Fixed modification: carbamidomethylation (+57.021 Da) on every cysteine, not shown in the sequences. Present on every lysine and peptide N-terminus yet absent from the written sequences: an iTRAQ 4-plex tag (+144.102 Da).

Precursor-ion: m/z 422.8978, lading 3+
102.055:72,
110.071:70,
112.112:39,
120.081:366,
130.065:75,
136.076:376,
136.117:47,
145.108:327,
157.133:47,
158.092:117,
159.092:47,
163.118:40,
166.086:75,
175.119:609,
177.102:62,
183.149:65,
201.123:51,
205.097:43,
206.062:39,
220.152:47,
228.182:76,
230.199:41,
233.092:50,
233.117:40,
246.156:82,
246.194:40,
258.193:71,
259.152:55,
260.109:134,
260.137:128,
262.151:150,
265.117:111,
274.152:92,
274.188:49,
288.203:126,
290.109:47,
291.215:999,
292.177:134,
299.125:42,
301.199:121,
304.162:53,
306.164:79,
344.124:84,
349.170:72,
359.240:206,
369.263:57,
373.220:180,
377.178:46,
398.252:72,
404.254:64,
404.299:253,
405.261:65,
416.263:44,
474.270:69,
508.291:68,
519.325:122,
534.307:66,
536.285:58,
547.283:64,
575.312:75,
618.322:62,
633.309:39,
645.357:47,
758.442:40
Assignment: IDYIAGLDSR, probability 0.99
Monoisotopic mass: 1265.6738 Da; Mass error: -1.7 ppm; Share of listed intensity explained: 30%; Bond coverage: 8 of 9; Source protein: Adenine phosphoribosyltransferase (Aprt, P08030); Residues: 58-67; Protein's organism: Mus musculus; Precursor neutral mass: 1265.672 Da; Residues the ladder does not order: G6-L7
Fragment matches: y1 at 175.12, imm. Y at 136.08, cleaved tag at 145.11, b2 at 373.22, y2 at 262.15, y1-NH3 at 158.09, b1 at 258.19, a3 at 508.29, y5 at 547.28, y6 at 618.32, b3 at 536.29, y3 at 377.18, a1 at 230.20

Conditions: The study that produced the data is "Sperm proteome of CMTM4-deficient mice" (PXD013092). The sample was taken from Mus musculus. Digestion: trypsin. Instrument used: Q Exactive.